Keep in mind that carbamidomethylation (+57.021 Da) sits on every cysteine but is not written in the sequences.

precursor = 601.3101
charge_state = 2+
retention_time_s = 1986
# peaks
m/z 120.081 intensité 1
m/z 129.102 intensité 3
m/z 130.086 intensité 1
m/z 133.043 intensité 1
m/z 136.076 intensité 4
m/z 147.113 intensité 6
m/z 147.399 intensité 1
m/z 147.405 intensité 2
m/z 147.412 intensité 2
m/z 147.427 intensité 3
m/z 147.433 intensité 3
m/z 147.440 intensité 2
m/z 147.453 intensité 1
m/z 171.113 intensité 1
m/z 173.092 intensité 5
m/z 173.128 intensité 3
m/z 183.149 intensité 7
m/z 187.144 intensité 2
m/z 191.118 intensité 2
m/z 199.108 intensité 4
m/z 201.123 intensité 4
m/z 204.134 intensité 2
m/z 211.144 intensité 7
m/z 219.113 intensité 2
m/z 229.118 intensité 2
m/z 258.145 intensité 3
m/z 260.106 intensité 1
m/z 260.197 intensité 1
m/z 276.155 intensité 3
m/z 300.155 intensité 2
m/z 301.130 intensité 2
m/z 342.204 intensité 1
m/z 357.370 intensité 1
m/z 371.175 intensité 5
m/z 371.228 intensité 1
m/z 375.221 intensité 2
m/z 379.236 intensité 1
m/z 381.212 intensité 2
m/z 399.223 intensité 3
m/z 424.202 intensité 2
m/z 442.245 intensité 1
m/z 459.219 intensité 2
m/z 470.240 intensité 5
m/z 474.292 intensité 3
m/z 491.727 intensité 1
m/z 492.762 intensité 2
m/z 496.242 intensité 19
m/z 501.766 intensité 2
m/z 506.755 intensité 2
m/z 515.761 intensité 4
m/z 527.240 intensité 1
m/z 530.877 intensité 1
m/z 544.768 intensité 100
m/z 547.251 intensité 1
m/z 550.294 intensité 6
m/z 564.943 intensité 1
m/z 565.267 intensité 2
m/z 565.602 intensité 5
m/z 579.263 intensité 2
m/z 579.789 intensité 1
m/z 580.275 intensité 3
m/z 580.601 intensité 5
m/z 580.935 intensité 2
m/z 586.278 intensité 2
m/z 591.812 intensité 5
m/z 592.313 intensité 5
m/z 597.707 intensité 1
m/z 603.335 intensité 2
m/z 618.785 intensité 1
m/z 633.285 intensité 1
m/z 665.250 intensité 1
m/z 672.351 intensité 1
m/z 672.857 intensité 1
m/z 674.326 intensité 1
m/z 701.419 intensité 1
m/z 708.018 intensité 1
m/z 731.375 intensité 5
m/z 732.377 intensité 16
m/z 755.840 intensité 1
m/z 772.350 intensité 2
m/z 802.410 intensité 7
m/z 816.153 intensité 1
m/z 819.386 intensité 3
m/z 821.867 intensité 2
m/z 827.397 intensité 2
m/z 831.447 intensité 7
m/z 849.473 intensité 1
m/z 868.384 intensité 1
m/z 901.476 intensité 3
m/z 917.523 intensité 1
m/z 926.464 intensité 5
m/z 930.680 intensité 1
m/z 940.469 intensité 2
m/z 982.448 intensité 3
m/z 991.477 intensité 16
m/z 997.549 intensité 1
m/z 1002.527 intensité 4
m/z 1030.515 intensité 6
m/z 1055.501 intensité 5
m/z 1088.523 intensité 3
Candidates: {"LPCVEEVVEK": "high"}
Modified residues: only the fixed ones; Monoisotopic mass: 1200.6060 Da; Intensity explained: 57%; Observed mass: 1200.606 Da; Residues whose order the peaks leave open: none
Annotated peaks: 147.11 -> y1; 276.16 -> y2; 375.22 -> y3; 474.29 -> y4; 603.34 -> y5; 732.38 -> y6; 831.45 -> y7; 991.48 -> y8; 496.24 -> y8^2; 1088.52 -> y9; 544.77 -> y9^2; 211.14 -> b2; 371.18 -> b3; 470.24 -> b4; 827.40 -> b7; 926.46 -> b8; 1055.50 -> b9; 129.10 -> y1-H2O; 130.09 -> y1-NH3; 258.15 -> y2-H2O; 183.15 -> a2; 442.25 -> a4; 201.12 -> internal VE-CO; 229.12 -> internal VE; 260.11 -> internal CV; 133.04 -> immonium C(cam)

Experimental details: Fragmentation | HCD. The peptides are synthetic standards.